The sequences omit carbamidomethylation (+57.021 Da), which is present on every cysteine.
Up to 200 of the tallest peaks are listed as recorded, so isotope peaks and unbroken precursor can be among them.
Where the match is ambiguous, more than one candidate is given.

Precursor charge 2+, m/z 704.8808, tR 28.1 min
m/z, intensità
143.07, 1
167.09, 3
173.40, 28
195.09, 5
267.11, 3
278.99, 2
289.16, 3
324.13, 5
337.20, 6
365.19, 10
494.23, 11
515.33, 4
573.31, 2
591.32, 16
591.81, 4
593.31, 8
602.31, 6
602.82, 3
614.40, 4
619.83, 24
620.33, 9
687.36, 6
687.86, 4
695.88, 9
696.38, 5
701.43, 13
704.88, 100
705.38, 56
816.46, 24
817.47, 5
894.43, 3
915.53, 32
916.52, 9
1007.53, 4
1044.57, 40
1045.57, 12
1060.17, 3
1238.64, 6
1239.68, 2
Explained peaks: 289.16 is y2+, 515.33 is y4+, 614.40 is y5+, 701.43 is y6+, 816.46 is y7+, 915.53 is y8+, 1044.57 is y9+, 591.32 is y10++, 1238.64 is y11+, 619.83 is y11++, 365.19 is b4+, 494.23 is b5+, 593.31 is b6+, 894.43 is b9+, 1007.53 is b10+, 337.20 is a4+, 695.88 is p-H2O++, 704.88 is p++, 167.09 is internal GH-CO, 195.09 is internal GH, 267.11 is internal HE, 324.13 is internal GHE, 620.33 is y11++ isotope, 696.38 is p-H2O++ isotope, 705.38 is p++ isotope, 817.47 is y7+ isotope, 1045.57 is y9+ isotope
Candidates:
- GIGHEVDSVLINR (firm)
Chemical formula: C60H101N19O20
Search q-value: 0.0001
Residues whose order the peaks leave open: G1-I2, N12-R13

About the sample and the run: Biological source: Ferrimicrobium acidiphilum DSM 19497. enzyme=trypsin. Instrument: Orbitrap Fusion (fragmentation by HCD).